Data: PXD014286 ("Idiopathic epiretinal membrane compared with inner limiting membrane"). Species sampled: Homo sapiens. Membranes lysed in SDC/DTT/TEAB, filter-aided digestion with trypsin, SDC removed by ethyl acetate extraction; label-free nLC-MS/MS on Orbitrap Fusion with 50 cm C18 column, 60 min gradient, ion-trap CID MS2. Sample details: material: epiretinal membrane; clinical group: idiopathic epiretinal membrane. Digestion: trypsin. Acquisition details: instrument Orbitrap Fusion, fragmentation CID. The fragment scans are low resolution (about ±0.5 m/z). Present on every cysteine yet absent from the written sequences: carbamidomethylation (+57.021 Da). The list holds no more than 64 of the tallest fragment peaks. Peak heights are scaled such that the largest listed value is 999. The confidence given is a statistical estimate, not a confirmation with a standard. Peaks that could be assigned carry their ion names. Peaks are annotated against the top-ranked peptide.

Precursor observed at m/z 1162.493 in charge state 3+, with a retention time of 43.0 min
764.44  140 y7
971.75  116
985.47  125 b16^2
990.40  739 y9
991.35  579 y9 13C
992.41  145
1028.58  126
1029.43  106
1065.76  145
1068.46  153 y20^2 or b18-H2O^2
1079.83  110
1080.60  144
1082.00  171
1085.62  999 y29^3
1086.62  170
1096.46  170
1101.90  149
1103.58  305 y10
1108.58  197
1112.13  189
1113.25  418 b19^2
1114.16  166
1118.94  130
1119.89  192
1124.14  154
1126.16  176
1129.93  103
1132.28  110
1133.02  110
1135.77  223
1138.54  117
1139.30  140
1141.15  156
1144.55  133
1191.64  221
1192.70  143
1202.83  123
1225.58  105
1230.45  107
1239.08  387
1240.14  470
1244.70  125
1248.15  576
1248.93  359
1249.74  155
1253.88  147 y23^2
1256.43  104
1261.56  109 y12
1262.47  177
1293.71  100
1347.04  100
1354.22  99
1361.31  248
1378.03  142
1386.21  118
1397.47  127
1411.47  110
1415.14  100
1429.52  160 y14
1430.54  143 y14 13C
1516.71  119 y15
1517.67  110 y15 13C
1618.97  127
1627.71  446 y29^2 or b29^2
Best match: CAPGYFHFPLCQ[Deamidated]LCGCSPAGTLPEGCDEAGR, probability 55%; alternatively CAPGYFHFPLCQLCGCSPAGTLPEGCDEAGR picked at isotope +1, probability 20%; alternatively something unlisted, probability 25%